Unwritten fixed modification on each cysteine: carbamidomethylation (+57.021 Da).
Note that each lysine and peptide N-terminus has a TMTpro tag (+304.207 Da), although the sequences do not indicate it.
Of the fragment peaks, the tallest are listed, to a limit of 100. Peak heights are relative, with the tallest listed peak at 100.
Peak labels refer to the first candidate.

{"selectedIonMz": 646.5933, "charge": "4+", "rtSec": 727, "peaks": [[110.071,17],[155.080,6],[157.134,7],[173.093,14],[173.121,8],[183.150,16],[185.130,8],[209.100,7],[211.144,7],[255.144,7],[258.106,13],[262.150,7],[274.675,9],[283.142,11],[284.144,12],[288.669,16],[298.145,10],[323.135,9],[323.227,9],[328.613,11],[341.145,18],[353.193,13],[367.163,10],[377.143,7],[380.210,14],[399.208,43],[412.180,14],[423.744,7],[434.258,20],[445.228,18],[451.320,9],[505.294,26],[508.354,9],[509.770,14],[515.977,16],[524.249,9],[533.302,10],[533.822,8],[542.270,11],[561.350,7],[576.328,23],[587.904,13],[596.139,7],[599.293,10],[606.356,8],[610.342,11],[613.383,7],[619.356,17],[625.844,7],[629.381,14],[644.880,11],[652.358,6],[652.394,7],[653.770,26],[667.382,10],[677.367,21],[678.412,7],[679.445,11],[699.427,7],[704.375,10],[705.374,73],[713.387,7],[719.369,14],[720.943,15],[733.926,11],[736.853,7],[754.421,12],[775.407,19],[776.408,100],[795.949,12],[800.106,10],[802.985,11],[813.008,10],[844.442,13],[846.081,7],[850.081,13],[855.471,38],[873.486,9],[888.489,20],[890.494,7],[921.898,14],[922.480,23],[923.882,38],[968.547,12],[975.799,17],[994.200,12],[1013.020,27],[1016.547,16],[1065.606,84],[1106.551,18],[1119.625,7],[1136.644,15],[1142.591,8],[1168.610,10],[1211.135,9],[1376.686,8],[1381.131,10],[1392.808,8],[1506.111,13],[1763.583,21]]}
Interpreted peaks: 262.15 y(2) +SR, 399.21 y(3) +H, 754.42 y(6) +ELL, 855.47 y(7) +T, 968.55 y(8) +L, 1065.61 y(9) +P, 533.30 y(9)^2+, 1136.64 y(10) +A, 619.36 y(11)^2+ +T, 434.26 b(1) +E, 505.29 b(2) +A, 576.33 b(3) +A, 705.37 b(4) +E, 776.41 b(5) +A, 1119.63 y(10)-NH3, 610.34 y(11)-H2O^2+, 258.11 int AEG, 110.07 Imm-H
Proposed peptides:
  EAAEAIEAEGATAPLTELLHSR: 99%
Modifications: only the fixed ones
Calculated mass: 2582.3513 Da
Mass error: -2.8 ppm
Matched intensity: 35%
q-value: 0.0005
Protein: Catenin beta-1 (CTNNB1, P35222)
Protein positions: 626-647
Species: Homo sapiens
Order taken from the database: I6-A11, E17-L19, S21-R22

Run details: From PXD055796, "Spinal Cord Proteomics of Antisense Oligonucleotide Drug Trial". Species sampled: Homo sapiens. Sample details: run type: fraction series; material: spinal cord tissue; extract: high-pH reversed-phase peptide fraction; fraction: 60. Cleaved with trypsin. MS/MS on Orbitrap Astral, fragmentation by HCD.